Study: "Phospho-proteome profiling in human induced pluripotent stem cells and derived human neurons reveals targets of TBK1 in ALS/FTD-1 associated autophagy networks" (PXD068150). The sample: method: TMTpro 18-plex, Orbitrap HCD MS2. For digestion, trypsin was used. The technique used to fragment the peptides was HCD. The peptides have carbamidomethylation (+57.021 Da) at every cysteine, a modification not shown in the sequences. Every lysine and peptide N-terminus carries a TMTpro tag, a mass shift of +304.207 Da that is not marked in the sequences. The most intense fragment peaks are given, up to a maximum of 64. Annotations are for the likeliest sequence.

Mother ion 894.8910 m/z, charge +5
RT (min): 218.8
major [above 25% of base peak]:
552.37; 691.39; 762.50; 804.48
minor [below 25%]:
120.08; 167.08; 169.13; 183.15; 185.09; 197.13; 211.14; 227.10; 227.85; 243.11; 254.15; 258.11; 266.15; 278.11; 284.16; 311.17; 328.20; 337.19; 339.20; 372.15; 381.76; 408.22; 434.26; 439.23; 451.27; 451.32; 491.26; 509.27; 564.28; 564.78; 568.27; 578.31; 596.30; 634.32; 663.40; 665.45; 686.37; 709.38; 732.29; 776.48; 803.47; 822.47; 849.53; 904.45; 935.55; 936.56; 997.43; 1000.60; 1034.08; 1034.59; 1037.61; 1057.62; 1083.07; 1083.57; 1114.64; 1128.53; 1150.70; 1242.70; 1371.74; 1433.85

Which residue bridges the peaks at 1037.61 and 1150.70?
Peak-to-peak difference 113.09; matches leucine or isoleucine (L/I), residue mass 113.08.

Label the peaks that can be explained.
y1 +K = 451.32, y2 +T = 552.37, y3 +L = 665.45, y4 +P = 762.50, y4 2+ = 381.76, y5 +S = 849.53, y6 +S = 936.56, y7 +T = 1037.61, y8 +I = 1150.70, y11 +PSV = 1433.85, y17 2+ = 1083.07, b1 +E = 434.26, b3 +SG = 578.31, b4 +L = 691.39, b5 +L = 804.48, b7 +PV = 1000.60, b8 +G = 1057.62, b9 +G = 1114.64, b10 +Q = 1242.70, b11 +E = 1371.74, y17-H3PO4 2+ = 1034.08, a4 = 663.40, a5 = 776.48, internal PS-H2O = 167.08, internal PV-CO = 169.13, internal LP-CO = 183.15, internal PS = 185.09, internal PV = 197.13, internal LP = 211.14, internal EP = 227.10, internal GGQ = 243.11, internal PVG = 254.15, internal QE = 258.11, internal PPA = 266.15, internal PSV = 284.16, internal PVGG = 311.17, internal PPAA = 337.19, internal PIQ = 339.20, internal GGQE = 372.15, internal PPAAA = 408.22, internal PVGGQ = 439.23, internal PPAAAT = 509.27, internal PVGGQE = 568.27, internal PIQS(ph)PE = 732.29, y17-H3PO4 2+ M+1 = 1034.59, y17 2+ M+1 = 1083.57

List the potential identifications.
ESGLLPVGGQEPPAAATSLLLPIQS(ph)PEPSVITSSPLTK (prob. 95%)

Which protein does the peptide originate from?
mRNA-decapping enzyme 1B (DCP1B, Q8IZD4), residues 542 to 579.

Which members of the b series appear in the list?
b1, b3, b4, b5, b7, b8, b9, b10 and b11.

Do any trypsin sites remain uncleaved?
Missed cleavages: none.

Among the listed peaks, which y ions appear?
y1, y2, y3, y4, y5, y6, y7, y8, y11 and y17.